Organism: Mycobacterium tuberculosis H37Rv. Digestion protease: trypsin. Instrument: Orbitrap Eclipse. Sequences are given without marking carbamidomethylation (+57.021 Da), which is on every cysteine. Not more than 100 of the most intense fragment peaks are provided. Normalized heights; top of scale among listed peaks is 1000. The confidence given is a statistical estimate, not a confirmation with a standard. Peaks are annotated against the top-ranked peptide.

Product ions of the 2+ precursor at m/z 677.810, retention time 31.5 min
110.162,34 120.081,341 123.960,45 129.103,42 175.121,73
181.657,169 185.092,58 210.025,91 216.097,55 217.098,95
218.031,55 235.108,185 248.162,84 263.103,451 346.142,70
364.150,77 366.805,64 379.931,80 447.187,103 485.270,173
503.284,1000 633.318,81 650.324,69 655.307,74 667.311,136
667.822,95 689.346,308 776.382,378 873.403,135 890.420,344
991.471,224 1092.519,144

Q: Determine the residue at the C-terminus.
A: Lysine (K).

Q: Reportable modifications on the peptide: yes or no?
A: Modifications to report: none.

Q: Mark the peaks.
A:
120.08  Imm-F
129.10  y1-H2O
216.10  internal-TN
235.11  a2
248.16  y2
263.10  b2
346.14  b3-H2O
364.15  b3
447.19  b4-H2O
485.27  y5-H2O
503.28  y5
689.35  y7
776.38  y8
873.40  y9-NH3
890.42  y9
991.47  y10
1092.52  y11

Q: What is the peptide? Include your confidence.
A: FDTTNSGEPGTTK 99%

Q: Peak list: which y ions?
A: y2, y5, y7, y8, y9, y10 and y11.